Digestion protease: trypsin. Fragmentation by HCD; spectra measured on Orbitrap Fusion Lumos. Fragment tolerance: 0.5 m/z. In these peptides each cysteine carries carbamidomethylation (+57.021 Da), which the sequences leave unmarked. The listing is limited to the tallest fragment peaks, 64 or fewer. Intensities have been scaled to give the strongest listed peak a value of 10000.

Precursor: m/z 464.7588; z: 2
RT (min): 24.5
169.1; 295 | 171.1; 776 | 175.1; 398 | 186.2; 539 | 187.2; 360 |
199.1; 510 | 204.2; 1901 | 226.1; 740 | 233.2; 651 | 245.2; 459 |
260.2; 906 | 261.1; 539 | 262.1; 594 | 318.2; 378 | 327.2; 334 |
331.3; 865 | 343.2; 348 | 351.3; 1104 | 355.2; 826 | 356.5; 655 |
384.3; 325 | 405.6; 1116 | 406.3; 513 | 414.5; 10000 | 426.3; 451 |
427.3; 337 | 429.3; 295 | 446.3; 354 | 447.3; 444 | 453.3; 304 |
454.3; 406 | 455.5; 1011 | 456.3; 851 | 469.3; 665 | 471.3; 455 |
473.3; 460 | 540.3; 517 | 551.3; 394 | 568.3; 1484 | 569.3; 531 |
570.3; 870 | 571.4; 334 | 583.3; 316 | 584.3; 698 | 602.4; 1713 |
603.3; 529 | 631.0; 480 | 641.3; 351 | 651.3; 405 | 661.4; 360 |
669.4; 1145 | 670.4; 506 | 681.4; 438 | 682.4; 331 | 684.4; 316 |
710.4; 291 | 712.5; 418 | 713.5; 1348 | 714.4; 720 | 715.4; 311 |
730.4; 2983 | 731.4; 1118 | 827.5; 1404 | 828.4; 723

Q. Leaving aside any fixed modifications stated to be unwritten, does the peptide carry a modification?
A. No.

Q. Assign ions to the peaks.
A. 171.1: a2, 199.1: b2, 260.2: y2, 327.2: b3, 414.5: y7++, 473.3: y4, 570.3: b5, 571.4: b5 isotope, 602.4: y5, 603.3: y5 isotope, 641.3: a6, 651.3: b6-H2O, 669.4: b6, 670.4: b6 isotope, 712.5: y6-H2O, 713.5: y6-NH3, 714.4: y6-NH3 isotope, 730.4: y6, 731.4: y6 isotope, 827.5: y7, 828.4: y7 isotope

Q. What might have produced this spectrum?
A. TPQENVIK
Confidence in the match: 0.99